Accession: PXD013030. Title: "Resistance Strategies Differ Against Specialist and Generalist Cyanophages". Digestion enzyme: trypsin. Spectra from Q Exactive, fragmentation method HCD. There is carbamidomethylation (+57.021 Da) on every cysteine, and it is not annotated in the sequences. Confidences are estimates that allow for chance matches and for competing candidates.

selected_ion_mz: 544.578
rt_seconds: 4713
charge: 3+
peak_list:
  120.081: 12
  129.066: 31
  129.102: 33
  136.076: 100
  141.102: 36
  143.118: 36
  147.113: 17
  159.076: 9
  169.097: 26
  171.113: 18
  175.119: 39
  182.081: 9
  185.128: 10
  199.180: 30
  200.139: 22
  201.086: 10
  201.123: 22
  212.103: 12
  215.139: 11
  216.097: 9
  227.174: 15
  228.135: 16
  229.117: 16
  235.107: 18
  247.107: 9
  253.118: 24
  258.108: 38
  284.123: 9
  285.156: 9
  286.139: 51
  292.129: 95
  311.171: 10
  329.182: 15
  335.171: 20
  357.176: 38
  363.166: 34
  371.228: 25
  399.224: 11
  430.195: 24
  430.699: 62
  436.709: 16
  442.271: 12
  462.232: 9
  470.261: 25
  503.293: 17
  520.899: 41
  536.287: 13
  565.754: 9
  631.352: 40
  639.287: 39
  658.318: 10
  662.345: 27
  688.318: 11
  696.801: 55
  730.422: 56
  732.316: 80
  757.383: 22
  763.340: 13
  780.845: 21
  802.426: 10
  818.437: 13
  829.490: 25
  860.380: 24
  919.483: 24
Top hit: APADFEEMRGHSER - very strong, 99%
Theoretical neutral mass: 1630.7158 Da | Cleavages seen: 7 of 13 | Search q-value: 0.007 | Neutral mass: 1630.712 Da | Order not fixed by the main ion series: M8-E13
Peaks accounted for: y12++ = 732.32, y11++ = 696.80, y13+++ = 520.90, y1 = 175.12, y10++ = 639.29, a2 = 141.10, b2 = 169.10, y13++ = 780.85, y7++ = 436.71, Imm-F = 120.08, internal-PAD = 284.12, y9++ = 565.75